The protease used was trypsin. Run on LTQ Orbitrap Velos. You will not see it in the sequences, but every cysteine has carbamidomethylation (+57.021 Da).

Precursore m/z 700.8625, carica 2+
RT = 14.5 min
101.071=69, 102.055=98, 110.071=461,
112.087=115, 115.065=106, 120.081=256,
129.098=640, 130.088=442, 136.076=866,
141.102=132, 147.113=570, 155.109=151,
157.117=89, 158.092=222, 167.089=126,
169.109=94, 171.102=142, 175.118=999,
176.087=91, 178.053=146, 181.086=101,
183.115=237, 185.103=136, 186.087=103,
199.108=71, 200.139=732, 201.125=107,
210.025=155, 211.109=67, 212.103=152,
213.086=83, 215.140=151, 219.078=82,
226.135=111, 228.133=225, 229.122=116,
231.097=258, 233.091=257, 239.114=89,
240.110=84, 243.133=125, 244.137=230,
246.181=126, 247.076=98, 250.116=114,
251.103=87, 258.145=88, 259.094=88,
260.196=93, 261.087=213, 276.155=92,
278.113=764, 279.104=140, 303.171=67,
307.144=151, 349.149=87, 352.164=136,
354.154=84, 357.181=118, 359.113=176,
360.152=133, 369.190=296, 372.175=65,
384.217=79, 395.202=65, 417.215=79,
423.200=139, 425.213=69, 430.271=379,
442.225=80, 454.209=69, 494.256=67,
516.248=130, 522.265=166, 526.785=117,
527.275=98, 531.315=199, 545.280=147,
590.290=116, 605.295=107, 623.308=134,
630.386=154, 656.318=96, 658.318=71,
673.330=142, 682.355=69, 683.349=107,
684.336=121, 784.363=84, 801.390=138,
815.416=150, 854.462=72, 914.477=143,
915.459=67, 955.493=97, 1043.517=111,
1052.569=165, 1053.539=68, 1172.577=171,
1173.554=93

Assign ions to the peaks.
136.076 = Y immonium | 278.113 = b2+ | 147.113 = y1+ | 110.071 = H immonium | 130.088 = y1-NH3+ | 430.271 = y4+ | 261.087 = b2-NH3+ | 531.315 = y5+ | 522.265 = internal-PTSHV | 1052.569 = y10+ | 630.386 = y6+ | 423.200 = internal-PTSH | 246.181 = y2+ | 526.785 = y10++ | 250.116 = a2+ | 349.149 = b3+ | 384.217 = y7++ | 854.462 = y8+ | 425.213 = internal-TSHV

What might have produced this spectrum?
YNAPTSHVTPSVK
Certainty: secure

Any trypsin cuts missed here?
Count: 0.

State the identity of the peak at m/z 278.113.
Identity of m/z 278.113: b2+ - the first 2 residues (YN), charge 1+.

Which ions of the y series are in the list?
y1, y2, y4, y5, y6, y7, y8 and y10.

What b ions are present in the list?
b2 and b3.